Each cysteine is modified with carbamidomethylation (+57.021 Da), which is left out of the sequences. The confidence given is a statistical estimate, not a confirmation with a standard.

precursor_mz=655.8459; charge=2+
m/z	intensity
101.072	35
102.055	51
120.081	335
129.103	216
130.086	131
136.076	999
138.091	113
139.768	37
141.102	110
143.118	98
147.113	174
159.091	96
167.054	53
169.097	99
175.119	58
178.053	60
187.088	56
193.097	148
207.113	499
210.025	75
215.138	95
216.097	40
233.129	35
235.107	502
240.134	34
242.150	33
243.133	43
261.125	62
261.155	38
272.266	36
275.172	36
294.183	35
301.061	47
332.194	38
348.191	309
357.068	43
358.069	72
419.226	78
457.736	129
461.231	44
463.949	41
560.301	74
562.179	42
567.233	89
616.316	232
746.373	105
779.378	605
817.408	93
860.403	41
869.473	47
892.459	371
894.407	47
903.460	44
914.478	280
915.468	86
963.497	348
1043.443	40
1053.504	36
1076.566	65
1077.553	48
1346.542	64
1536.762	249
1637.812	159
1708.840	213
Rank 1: SFLAIYQQQGR (99%)
Calculated mass: 1309.6779 Da; Precursor mass error: -0.5 ppm; Intensity explained: 51%; Backbone bonds with an ion: 6 of 10; Neutral mass: 1309.677 Da; Order not shown by the fragments: S1-F2, Q7-G10
Labelled peaks:
101.072	35	Q immonium
102.055	51	n/a
120.081	335	F immonium
129.103	216	n/a
130.086	131	n/a
136.076	999	Y immonium
138.091	113	n/a
139.768	37	n/a
141.102	110	n/a
143.118	98	n/a
147.113	174	n/a
159.091	96	n/a
167.054	53	n/a
169.097	99	n/a
175.119	58	y1
178.053	60	n/a
187.088	56	n/a
193.097	148	n/a
207.113	499	a2
210.025	75	n/a
215.138	95	n/a
216.097	40	n/a
233.129	35	n/a
235.107	502	b2
240.134	34	n/a
242.150	33	n/a
243.133	43	n/a
261.125	62	n/a
261.155	38	n/a
272.266	36	n/a
275.172	36	n/a
294.183	35	n/a
301.061	47	n/a
332.194	38	int(FLA)
348.191	309	b3
357.068	43	n/a
358.069	72	n/a
419.226	78	b4
457.736	129	n/a
461.231	44	n/a
463.949	41	n/a
560.301	74	n/a
562.179	42	n/a
567.233	89	n/a
616.316	232	y5
746.373	105	n/a
779.378	605	y6
817.408	93	n/a
860.403	41	n/a
869.473	47	n/a
892.459	371	y7
894.407	47	n/a
903.460	44	n/a
914.478	280	n/a
915.468	86	n/a
963.497	348	y8
1043.443	40	n/a
1053.504	36	n/a
1076.566	65	n/a
1077.553	48	n/a
1346.542	64	n/a
1536.762	249	n/a
1637.812	159	n/a
1708.840	213	n/a

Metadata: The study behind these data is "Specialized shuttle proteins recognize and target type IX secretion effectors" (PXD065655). The sample comes from Flavobacterium johnsoniae. Recorded for this sample: strain: CJ1827 (streptomycin-resistant derivative of ATCC 17061); material: cell lysate; medium: Casitone Yeast Extract (CYE); extract: anti-GFP co-immunoprecipitation after DSSO cross-linking. Proteolysis: trypsin. The instrument was Q Exactive Plus. Where isotope peaks gave a fragment's charge, it was converted to its singly charged m/z.